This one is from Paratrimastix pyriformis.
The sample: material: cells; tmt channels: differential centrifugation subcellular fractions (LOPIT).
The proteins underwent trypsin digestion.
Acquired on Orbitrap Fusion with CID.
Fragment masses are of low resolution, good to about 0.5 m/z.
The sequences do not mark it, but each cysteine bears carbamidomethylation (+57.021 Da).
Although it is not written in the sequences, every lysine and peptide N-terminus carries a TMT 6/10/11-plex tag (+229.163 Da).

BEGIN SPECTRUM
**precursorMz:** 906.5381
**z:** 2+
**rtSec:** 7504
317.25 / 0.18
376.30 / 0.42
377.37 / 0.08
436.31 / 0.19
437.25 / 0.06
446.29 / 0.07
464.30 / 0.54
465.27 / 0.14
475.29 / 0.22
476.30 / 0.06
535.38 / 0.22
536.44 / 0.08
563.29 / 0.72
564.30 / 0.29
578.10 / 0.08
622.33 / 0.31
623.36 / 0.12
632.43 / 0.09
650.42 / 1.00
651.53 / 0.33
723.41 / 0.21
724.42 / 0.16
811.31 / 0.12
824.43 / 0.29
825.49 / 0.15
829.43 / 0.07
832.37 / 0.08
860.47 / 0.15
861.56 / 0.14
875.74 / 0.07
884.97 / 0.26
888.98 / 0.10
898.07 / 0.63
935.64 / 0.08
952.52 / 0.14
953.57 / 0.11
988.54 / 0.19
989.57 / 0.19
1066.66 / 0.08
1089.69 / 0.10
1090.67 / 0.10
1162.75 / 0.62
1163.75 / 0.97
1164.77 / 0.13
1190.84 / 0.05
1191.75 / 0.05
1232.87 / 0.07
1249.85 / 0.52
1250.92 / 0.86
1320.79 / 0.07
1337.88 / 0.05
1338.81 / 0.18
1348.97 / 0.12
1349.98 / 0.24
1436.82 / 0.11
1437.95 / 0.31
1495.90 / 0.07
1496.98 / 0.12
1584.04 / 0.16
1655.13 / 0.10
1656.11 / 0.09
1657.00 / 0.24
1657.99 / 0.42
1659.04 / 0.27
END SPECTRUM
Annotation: {"650.42": "b4", "563.29": "b3", "1162.75": "y8", "464.30": "b2", "1249.85": "y9", "376.30": "y1", "651.53": "b4 M+1", "622.33": "y3", "564.30": "b3 M+1", "824.43": "y5", "535.38": "a3", "475.29": "y2", "723.41": "y4", "988.54": "b7", "436.31": "a2", "317.25": "b1", "825.49": "y5 M+1", "860.47": "b6", "465.27": "b2 M+1", "952.52": "y6", "623.36": "y3 M+1", "1348.97": "y10", "1436.82": "b11", "1089.69": "b8", "632.43": "b4-H2O", "935.64": "y6-NH3", "377.37": "y1 M+1", "1495.90": "y11", "446.29": "b2-H2O", "1232.87": "y9-NH3", "1320.79": "b10-NH3", "476.30": "y2 M+1", "1190.84": "b9", "1337.88": "b10"}
Candidate peptides:
#1 SFVSPLQTTFVK - high
PTMs: only the fixed ones | Theoretical neutral mass: 1811.0599 Da | Mass error: +1.0 ppm | Intensity explained: 55% | Cleavages seen: 10 of 11 | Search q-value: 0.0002 | Protein match: Stalled ribosome sensor GCN1-like HEAT repeats region domain-containing protein (PAPYR_2126, A0ABQ8UUW6) | Location: 656-667 | Protein's organism: Paratrimastix pyriformis | Stretches of unproven order: P5-L6